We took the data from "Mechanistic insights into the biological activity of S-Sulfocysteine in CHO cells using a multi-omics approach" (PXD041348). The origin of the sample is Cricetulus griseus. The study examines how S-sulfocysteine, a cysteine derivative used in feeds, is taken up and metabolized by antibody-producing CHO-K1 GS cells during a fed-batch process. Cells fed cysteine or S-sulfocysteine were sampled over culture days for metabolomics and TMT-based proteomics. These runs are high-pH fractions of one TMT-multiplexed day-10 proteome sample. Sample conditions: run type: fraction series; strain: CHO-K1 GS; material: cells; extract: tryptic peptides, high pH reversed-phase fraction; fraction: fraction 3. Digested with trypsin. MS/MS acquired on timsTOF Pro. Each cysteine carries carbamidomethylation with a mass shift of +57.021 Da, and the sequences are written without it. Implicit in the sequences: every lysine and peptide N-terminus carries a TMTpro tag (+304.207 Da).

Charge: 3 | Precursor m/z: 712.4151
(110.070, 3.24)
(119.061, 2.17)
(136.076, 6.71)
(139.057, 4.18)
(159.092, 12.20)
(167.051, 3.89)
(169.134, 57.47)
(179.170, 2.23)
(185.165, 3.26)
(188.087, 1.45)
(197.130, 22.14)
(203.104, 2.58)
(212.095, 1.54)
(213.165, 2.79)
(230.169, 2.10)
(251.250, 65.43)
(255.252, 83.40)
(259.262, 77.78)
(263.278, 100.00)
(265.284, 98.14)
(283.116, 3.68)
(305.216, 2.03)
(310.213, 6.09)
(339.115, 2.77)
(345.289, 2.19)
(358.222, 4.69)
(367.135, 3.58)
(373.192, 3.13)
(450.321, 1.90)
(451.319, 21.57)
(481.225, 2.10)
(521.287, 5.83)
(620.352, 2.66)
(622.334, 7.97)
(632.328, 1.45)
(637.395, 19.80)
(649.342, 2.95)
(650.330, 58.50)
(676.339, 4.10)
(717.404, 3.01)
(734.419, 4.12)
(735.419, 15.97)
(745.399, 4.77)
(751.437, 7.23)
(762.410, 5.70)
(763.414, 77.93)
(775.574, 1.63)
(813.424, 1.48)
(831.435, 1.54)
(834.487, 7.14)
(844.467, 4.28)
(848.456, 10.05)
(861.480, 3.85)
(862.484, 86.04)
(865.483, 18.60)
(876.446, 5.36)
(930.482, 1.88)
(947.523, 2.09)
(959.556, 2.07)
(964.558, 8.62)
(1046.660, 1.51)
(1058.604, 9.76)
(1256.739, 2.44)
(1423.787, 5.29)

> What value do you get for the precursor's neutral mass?
(m/z − 1.00728) × 3 = 2134.223 Da.

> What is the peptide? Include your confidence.
SEEIVPVLVNNWK
Confidence: 0.99

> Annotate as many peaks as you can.
b5 862.484
b4 763.414
b3 650.330
y1 451.319
y2 637.395
y4 865.483
a4 735.419
immonium W 159.092
y4-NH3 848.456
b7 1058.604
y5 964.558
a3 622.334
y3 751.437
a5 834.487
int(IVP) 310.213
b2 521.287
b4-H2O 745.399
b5-H2O 844.467
y3-NH3 734.419
y8-NH3 1256.739
y5-NH3 947.523
tag ion 305.216

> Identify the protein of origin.
Multidrug resistance-associated protein 1 (Abcc1, A0A9J7EZT7), residues 277 to 289 (shared; other genes: 1).

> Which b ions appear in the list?
b2, b3, b4, b5 and b7.

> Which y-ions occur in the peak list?
y1, y2, y3, y4 and y5.

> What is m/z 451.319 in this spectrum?
For m/z 451.319, the assignment is y1: the last residue (K), charge 1+.